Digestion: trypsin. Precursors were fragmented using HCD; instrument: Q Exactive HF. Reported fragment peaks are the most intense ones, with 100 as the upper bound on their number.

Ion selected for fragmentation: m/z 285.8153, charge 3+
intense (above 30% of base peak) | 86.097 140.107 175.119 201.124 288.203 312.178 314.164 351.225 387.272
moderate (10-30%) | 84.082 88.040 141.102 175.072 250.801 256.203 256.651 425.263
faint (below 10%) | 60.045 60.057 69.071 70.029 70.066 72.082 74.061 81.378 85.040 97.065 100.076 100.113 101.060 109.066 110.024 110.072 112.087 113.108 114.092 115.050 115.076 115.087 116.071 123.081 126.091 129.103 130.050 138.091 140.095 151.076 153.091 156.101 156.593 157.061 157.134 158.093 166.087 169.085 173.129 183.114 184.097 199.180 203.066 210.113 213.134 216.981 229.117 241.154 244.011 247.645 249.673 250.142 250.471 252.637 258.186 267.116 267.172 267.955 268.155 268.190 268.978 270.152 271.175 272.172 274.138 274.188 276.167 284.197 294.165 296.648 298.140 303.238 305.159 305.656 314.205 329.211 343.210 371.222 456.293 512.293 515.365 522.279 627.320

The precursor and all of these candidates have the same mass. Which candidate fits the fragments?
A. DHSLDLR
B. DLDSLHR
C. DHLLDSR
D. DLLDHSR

B, which is DLDSLHR.

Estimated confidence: 95%
Assignments: y1+ +R at 175.119, y2+ +H at 312.178, y2++ at 156.593, y3+ +L at 425.263, y3++ at 213.134, y4+ +S at 512.293, y4++ at 256.651, y5+ +D at 627.320, y5++ at 314.164, b2+ +DL at 229.117, y1-NH3+ at 158.093, y2-H2O+ at 294.165, y4-H2O++ at 247.645, y5-H2O++ at 305.159, a1+ at 88.040, a2+ at 201.124, internal DS-CO at 175.072, internal DS at 203.066, imm S at 60.045, imm L/I at 86.097, imm H at 110.072, imm R-NH3 at 112.087